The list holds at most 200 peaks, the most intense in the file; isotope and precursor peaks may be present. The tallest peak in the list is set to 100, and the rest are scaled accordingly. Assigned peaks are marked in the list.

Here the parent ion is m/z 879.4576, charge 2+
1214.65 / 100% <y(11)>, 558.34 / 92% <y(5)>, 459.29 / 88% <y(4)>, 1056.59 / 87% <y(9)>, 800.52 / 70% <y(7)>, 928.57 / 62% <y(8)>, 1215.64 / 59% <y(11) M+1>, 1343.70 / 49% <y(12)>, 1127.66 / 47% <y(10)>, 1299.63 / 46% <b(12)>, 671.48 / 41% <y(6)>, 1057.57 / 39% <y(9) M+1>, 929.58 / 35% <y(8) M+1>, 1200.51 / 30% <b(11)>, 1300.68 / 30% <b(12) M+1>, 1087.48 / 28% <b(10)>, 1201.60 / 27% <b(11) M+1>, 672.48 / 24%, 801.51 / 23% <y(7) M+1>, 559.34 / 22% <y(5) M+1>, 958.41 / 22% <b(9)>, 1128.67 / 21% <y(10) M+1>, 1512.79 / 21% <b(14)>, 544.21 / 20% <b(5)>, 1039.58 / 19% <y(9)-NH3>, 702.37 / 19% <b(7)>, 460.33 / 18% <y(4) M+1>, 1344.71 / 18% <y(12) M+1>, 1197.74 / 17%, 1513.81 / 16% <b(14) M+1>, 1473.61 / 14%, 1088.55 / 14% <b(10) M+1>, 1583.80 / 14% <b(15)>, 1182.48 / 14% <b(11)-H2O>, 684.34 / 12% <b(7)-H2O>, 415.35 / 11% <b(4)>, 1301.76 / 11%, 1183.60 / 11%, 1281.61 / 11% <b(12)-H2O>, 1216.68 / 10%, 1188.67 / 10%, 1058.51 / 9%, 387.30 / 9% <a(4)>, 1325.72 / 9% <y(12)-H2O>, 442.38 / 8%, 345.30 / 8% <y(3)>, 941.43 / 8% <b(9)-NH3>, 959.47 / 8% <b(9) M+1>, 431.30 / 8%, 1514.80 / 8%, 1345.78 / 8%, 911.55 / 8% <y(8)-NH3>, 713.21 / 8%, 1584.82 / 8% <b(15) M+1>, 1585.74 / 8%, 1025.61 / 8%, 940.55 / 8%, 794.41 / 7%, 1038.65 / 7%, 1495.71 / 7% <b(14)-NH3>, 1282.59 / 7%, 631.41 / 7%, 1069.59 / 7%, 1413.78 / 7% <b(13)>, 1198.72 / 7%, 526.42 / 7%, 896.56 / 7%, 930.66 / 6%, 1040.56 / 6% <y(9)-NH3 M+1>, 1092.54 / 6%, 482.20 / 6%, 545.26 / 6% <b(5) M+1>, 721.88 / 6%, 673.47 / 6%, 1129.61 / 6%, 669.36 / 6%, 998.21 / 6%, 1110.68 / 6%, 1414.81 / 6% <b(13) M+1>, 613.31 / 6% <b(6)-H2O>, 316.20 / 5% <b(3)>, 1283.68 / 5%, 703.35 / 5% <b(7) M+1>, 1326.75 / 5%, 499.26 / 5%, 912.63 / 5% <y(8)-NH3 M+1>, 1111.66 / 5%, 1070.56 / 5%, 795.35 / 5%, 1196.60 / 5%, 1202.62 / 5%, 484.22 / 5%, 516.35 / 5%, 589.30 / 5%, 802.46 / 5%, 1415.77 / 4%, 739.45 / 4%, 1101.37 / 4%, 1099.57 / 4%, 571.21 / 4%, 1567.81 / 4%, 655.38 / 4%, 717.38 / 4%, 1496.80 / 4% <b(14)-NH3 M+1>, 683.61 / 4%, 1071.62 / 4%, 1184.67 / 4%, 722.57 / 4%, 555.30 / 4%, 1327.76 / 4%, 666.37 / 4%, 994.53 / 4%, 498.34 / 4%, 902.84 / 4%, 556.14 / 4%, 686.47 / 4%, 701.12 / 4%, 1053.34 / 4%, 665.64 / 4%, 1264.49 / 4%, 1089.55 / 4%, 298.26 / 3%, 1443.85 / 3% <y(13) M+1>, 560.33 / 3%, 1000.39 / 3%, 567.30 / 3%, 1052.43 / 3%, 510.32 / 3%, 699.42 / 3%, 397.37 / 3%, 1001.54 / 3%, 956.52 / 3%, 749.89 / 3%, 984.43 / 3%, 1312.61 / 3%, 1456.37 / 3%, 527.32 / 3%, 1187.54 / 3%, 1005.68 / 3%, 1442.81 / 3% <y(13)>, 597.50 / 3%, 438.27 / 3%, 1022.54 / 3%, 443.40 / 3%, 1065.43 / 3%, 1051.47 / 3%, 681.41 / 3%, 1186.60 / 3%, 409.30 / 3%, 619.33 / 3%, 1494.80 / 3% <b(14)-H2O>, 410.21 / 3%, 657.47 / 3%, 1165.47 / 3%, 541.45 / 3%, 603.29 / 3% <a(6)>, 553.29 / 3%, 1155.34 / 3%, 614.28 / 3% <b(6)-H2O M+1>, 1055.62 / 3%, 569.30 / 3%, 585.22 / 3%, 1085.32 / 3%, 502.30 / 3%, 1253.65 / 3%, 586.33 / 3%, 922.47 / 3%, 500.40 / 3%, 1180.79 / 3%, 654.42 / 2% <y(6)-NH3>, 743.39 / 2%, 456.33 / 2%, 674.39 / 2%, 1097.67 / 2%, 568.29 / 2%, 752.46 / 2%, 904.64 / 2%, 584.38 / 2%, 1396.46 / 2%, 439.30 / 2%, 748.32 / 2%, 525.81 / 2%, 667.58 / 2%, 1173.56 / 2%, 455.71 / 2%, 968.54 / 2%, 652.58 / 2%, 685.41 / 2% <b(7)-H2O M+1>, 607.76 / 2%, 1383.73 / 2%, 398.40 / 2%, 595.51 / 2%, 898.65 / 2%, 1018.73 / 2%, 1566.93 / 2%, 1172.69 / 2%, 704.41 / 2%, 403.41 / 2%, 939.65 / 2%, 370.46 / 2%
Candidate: LSDVESAQQEIVNVAR, 99%
Theoretical neutral mass: 1756.8955 Da
Error: +2.9 ppm
Explained intensity: 68%

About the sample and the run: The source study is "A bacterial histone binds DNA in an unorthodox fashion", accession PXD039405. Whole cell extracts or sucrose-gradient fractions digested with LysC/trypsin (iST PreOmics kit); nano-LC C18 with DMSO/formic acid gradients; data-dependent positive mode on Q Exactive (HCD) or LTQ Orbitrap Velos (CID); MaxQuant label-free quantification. Cleavage enzyme: trypsin. Peptide fragmentation: CID. Fragment tolerance: 0.5 m/z.